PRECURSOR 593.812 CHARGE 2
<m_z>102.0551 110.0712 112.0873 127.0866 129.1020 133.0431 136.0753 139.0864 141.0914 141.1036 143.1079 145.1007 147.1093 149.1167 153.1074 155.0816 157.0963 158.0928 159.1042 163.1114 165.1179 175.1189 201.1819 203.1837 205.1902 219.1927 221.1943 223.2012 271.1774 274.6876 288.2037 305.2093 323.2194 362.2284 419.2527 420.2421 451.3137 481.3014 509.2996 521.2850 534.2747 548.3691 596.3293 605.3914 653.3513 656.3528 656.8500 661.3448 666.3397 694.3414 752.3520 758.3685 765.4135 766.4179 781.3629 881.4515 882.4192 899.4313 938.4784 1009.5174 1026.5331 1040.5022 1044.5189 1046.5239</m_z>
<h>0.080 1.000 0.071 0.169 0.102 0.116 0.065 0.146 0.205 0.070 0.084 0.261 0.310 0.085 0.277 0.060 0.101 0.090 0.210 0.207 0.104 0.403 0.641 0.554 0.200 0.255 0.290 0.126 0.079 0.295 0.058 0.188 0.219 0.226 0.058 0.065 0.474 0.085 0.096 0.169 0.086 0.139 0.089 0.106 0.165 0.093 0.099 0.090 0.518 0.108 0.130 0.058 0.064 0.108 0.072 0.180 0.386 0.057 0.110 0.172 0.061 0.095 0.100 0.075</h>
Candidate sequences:
  (itraq8)-TDAC(cam)FIR - probable, 90%
Molecular formula: C44[13C]7H83N14[15N]O15S
Matched intensity: 15%
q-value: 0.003
Measured neutral mass: 1185.609 Da
Fragment matches: 175.1189 y1 | 288.2037 y2 | 666.3397 y5 | 781.3629 y6 | 521.2850 b2 | 752.3520 b4 | 899.4313 b5 | 158.0928 y1-17 | 271.1774 y2-17 | 112.0873 imm. R-17 | 133.0431 imm. C(cam)

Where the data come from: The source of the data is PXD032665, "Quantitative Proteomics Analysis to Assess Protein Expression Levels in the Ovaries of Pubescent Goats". Organism of origin: Capra hircus. Sample conditions: strain: Anhui white goat; material: ovary; itraq mix: prepubertal and pubertal ovaries. Proteolytic enzyme: trypsin. These spectra were measured on Q Exactive HF.